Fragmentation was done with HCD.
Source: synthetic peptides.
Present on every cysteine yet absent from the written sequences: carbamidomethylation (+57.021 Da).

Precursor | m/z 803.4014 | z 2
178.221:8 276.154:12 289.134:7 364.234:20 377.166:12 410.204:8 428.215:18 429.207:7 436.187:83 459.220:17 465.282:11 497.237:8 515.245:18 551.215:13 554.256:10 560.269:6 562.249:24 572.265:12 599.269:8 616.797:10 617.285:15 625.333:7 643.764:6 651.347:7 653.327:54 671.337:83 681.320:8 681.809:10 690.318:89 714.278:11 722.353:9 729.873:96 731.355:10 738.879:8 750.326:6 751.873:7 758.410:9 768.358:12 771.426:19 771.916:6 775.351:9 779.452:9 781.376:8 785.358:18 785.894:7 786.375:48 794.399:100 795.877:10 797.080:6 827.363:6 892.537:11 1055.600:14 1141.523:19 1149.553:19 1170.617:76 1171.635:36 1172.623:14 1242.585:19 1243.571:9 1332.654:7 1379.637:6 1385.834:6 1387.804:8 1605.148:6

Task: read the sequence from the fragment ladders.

Precursor: m/z 803.4014; charge: 2+; neutral mass: 1604.788 Da.

y series, C-terminal end first, starting from the mass of water plus a proton (19.018):
y2 276.154: +257.136 = perhaps A + W, or E + K, or R + T (order unknown)
y3 436.187: +160.033 = C(+57.02)
y4 551.215: +115.028 = D
y5 714.278: +163.063 = Y
y6 827.363: +113.085 = L/I
y 1141.523: +314.160 = perhaps K + W (order unknown)
y 1379.637: +238.114 = perhaps H + T (order unknown)
Final y -> MH+: 226.16 = perhaps L/I + L/I

Take a proton (1.007) as the start and read the b series from the N-terminus:
b 364.234: +363.227 = residues left unassigned
b 465.282: +101.048 = T
b 651.347: +186.065 = perhaps W, or A + D, or E + G (order unknown)
b 779.452: +128.105 = K
b 892.537: +113.085 = L/I
b 1055.600: +163.063 = Y
b 1170.617: +115.017 = D
Mass difference, last b ion to MH+ minus H2O: 417.17 = residues left unassigned

The complement of y 1379.637 lies 137.07 from b 364.234: H

These singly charged ions give only part of the sequence: <gap 226.16>HT<gap 186.065>KLYDC<gap 257.136>. Each L may be isoleucine.

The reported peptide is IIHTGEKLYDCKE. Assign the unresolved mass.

II accounts for the 226.16 gap (calc. 226.168).
GE accounts for the 186.065 gap (calc. 186.064).
KE accounts for the 257.136 gap (calc. 257.138).
The peptide's calculated mass is 1604.787 Da.

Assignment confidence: almost certain
Ions assigned:
| m/z | ion |
|---|---|
| 794.399 | precursor-H2O++ |
| 729.873 | b12++ |
| 690.318 | y11++ |
| 436.187 | y3 |
| 1170.617 | b10 |
| 364.234 | b3 |
| 1141.523 | y9 |
| 1055.600 | b9 |
| 551.215 | y4 |
| 276.154 | y2 |
| 465.282 | b4 |
| 714.278 | y5 |
| 892.537 | b8 |
| 681.809 | y11-NH3++ |
| 779.452 | b7 |
| 681.320 | y11-H2O++ |
| 651.347 | b6 |
| 289.134 | int(CK) |
| 827.363 | y6 |
| 1379.637 | y11 |